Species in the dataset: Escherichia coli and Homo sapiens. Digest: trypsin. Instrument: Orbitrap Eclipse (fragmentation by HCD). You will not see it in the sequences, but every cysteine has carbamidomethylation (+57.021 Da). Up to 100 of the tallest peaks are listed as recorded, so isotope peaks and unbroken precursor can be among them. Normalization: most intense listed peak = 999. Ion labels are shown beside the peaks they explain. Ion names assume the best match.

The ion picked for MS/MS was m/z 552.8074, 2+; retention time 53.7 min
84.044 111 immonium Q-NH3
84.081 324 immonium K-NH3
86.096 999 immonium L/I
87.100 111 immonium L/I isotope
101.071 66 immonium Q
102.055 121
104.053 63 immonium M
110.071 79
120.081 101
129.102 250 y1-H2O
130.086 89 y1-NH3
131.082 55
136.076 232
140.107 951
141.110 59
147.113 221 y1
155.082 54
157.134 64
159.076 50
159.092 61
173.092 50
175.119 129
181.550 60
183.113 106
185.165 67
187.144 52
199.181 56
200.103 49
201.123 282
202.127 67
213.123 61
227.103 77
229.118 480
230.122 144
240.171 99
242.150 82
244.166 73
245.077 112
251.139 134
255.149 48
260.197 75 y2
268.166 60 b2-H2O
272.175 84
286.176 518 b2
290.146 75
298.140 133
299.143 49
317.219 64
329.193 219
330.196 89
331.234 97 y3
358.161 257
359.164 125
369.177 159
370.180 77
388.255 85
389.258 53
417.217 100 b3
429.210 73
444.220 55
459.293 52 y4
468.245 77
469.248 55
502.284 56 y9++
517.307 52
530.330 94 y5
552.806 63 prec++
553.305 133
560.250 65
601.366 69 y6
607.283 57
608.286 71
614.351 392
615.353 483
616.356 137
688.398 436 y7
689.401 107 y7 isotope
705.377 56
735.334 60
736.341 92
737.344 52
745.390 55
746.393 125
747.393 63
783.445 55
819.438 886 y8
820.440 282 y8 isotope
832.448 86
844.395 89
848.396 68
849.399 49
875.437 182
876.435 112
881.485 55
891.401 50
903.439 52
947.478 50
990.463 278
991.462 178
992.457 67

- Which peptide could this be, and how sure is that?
  TK(+56.03)MSAAQALK
Certainty: high
Other candidates: none in contention

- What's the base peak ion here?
  m/z: 86.096 | Ion: immonium L/I | Description: the immonium ion of leucine or isoleucine